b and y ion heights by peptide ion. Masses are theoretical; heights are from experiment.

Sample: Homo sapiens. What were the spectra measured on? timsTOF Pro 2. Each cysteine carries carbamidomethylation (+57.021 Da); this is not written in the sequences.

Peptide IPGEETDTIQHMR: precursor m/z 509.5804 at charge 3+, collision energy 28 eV
306.159 12 y2
342.684 47 y5++
443.218 25 y3
450.721 29 y7++
501.245 30 y8++
565.767 34 y9++
571.277 100 y4
611.291 30 b11++
627.298 25 b6
630.288 25 y10++
658.799 27 y11++
684.361 22 y5
707.325 40 y12++
742.325 16 b7
785.409 25 y6
843.373 33 b8
900.436 30 y7
956.457 20 b9
1001.483 28 y8
1130.526 12 y9
1259.568 22 y10

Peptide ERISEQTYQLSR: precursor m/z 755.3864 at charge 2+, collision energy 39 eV
615.310 63 b5
666.357 89 y5
743.368 57 b6
767.405 100 y6
844.416 51 b7
895.463 41 y7
1007.479 58 b8
1111.538 54 y9
1135.538 28 b9
1248.622 61 b10
1335.654 56 b11

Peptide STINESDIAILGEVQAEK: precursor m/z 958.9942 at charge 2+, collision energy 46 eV
347.193 85 y3
416.214 58 b4
475.251 68 y4
545.257 47 b5
574.320 37 y5
632.289 100 b6
703.362 76 y6
747.316 37 b7
760.384 48 y7
860.400 31 b8
873.468 50 y8
931.437 22 b9
986.552 51 y9
1044.521 47 b10
1057.589 96 y10
1157.605 38 b11
1170.673 53 y11
1285.700 43 y12
1372.732 32 y13
1442.737 17 b14
1501.774 51 y14
1615.817 47 y15

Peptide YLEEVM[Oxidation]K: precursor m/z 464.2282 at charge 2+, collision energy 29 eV
294.148 60 y2
393.217 39 y3
406.197 25 b3
522.259 100 y4
535.240 34 b4
634.308 50 b5
651.302 92 y5
764.386 58 y6

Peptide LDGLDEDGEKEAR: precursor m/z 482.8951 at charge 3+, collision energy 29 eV
286.140 15 b3
503.294 100 y4
581.273 32 y10++
609.784 87 y11++
632.336 62 y5
689.358 82 y6
804.385 18 y7
933.427 81 y8
1048.454 65 y9

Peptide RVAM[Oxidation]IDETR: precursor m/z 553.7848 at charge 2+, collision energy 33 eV
276.167 100 y2
327.214 100 b3
405.209 26 y3
474.249 38 b4
520.236 44 y4
587.333 30 b5
633.320 60 y5
702.360 71 b6
831.403 34 b7
851.393 55 y7
932.451 54 b8
950.461 32 y8

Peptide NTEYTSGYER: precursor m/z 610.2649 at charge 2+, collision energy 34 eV
345.140 30 b3
508.204 32 b4
524.246 36 y4
609.251 38 b5
611.278 100 y5
712.326 90 y6
875.389 28 y7
1004.432 51 y8
1105.480 21 y9